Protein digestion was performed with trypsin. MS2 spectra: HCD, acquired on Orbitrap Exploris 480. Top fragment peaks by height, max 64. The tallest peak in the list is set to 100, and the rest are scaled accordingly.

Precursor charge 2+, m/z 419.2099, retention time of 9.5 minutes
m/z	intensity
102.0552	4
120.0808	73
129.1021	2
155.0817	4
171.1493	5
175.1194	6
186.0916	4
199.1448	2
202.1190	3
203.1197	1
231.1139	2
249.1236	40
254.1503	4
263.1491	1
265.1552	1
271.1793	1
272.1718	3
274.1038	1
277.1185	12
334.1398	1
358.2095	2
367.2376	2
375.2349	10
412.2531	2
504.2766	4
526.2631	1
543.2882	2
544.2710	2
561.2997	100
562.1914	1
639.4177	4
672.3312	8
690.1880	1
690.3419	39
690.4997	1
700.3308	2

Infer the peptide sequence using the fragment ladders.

Precursor: m/z 419.2099; charge: 2+; neutral mass: 836.405 Da.

y ladder, starting at 19.018 for water plus a proton, read from the C-terminus:
y1 175.1194: +156.1016 = R
y3 375.2349: +200.1155 = a gap that may be L/I + S, or T + V (this step gives no order)
y4 504.2766: +129.0417 = E
y5 561.2997: +57.0231 = G
y6 690.3419: +129.0422 = E
From the last y ion up to MH+: 147.07 = F

For the b series, read from the N-terminus and start from a proton (1.007):
b2 277.1185: +276.1112 = a gap that may be E + F (this step gives no order)
b3 334.1398: +57.0213 = G

Partial sequence: FEGE{200.1155}R.

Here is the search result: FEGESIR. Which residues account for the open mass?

200.1155 = SI (calculated 200.116)
Whole peptide: calculated 836.403 Da, measured 836.405.

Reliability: 0.99
Labelled peaks: 175.1194 y1, 375.2349 y3, 504.2766 y4, 561.2997 y5, 690.3419 y6, 277.1185 b2, 334.1398 b3, 271.1793 y2-17, 358.2095 y3-17, 543.2882 y5-18, 544.2710 y5-17, 672.3312 y6-18, 249.1236 a2, 274.1038 internal-GES, 102.0552 immonium E, 120.0808 immonium F